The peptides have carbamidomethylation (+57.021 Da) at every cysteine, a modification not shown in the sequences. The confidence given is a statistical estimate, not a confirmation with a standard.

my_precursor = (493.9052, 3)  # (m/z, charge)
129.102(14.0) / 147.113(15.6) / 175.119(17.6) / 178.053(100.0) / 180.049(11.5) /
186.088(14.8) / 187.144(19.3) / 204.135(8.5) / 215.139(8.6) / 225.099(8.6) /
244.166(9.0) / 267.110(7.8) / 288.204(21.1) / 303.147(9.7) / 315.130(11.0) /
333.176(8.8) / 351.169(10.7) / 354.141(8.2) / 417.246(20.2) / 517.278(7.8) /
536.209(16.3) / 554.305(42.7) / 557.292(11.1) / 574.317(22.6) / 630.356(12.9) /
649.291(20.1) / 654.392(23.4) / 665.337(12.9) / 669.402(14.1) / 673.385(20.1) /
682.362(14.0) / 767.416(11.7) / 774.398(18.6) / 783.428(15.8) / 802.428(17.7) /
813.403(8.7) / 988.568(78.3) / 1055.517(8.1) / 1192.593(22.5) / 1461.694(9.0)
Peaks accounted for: 175.119 y1 | 288.204 y2 | 333.176 y5-17^2 | 354.141 internal SHE | 417.246 y3 | 536.209 b5-18 | 554.305 y4 | 649.291 b6-18 | 665.337 y5-17 | 682.362 y5 | 813.403 y6 | 1192.593 y9
Sequence: EASHELMQHELR (prob. 0.99)
Mods: none
Calculated monoisotopic mass: 1478.6936 Da
Intensity explained: 29%
From protein: E3 ubiquitin-protein ligase RBBP6 (Rbbp6, P97868)
Observed mass: 1478.694 Da
Order not shown by the fragments: E1-S3, H4-L6

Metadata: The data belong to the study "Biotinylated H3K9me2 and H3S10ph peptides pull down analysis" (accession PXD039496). Source organism: Mus musculus. The digest was prepared with trypsin. MS/MS acquired on Orbitrap Fusion Lumos. Multiply charged fragments may be listed at their singly charged m/z, since the data were charge-deconvoluted.